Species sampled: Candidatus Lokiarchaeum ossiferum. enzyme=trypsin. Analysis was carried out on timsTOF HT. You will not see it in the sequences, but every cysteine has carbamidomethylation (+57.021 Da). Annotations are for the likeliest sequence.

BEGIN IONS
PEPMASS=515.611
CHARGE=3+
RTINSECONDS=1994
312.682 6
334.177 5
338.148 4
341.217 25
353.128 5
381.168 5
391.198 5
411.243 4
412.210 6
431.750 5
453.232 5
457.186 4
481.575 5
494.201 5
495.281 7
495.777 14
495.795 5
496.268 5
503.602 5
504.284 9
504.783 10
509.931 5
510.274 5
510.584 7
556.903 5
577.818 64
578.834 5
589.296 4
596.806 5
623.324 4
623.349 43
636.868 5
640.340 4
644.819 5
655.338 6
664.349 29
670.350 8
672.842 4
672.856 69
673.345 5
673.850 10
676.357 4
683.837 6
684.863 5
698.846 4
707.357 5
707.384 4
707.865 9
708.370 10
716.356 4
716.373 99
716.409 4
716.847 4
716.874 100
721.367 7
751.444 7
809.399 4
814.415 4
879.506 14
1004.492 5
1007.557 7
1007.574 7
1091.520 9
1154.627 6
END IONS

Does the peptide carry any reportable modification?
Yes. To report: oxidation to kynurenine on W3.

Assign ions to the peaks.
341.217	y3
623.349	y6
751.444	y7
879.506	y8
1007.557	y9
504.284	y9^2
1154.627	y10
577.818	y10^2
672.856	y11^2
716.373	y12^2
391.198	b3
510.274	b8^2
495.777	y9-NH3^2
664.349	y11-NH3^2
707.357	y12-H2O^2
707.865	y12-NH3^2
453.232	b7-NH3^2
509.931	precursor-NH3^3
338.148	int. W(+3.99)F
504.783	y9^2 iso1
708.370	y12-NH3^2 iso1
716.874	y12^2 iso1

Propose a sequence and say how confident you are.
LSW(+3.99)FQQKPGQPPK (prob. 0.90)

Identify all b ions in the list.
b3 and b8.

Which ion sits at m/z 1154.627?
The ion observed at m/z 1154.627 is y10. It represents the last 10 residues (FQQKPGQPPK), charge 1+.

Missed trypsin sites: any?
No missed cleavages.

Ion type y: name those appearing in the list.
y3, y6, y7, y8, y9, y10, y11 and y12.